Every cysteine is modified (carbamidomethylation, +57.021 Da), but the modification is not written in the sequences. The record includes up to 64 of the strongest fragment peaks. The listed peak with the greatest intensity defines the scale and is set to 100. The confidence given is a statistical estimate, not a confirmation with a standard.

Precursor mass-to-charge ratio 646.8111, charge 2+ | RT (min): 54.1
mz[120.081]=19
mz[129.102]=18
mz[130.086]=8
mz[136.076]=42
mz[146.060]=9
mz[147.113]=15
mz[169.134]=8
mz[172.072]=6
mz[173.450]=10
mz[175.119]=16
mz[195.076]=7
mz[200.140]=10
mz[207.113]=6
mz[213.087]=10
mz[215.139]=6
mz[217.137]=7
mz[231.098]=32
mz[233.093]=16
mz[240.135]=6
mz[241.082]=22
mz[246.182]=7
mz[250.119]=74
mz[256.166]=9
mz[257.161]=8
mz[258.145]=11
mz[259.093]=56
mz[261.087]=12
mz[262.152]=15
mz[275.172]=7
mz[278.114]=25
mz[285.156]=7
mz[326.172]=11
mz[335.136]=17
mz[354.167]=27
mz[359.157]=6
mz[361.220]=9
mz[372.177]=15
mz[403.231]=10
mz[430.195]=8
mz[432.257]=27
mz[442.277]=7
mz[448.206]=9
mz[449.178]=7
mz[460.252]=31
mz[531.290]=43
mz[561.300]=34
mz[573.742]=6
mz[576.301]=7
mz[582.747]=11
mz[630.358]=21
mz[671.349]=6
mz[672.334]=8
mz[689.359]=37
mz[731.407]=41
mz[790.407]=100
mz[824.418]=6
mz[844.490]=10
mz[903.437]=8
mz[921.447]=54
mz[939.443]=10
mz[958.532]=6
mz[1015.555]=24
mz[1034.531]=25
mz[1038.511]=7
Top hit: EELMTQEAVSR
Estimated probability: 99%
Chemical formula: C52H89N15O21S | Monoisotopic mass: 1291.6078 Da | Precursor mass error: -0.1 ppm | Backbone bonds with an ion: 9 of 10 | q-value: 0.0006 | Protein's organism: Fusobacterium nucleatum | Measured neutral mass: 1291.608 Da | Cleavage: one end was not made by the enzyme
Fragment matches: 175.119 y1, 262.152 y2, 361.220 y3, 432.257 y4, 561.300 y5, 689.359 y6, 790.407 y7, 921.447 y8, 1034.531 y9, 259.093 b2, 372.177 b3, 671.349 y6-H2O, 672.334 y6-NH3, 903.437 y8-H2O, 241.082 b2-H2O, 354.167 b3-H2O, 231.098 a2, 240.135 internal AVS-H2O, 258.145 internal AVS, 359.157 internal TQE, 430.195 internal TQEA

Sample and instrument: Species of origin: Fusobacterium nucleatum subsp. nucleatum ATCC 23726. The sample: strain: ATCC 23726; material: cells; genome: NZ_CP028109.1. Proteins were digested with trypsin. Acquisition: HCD on Orbitrap Fusion.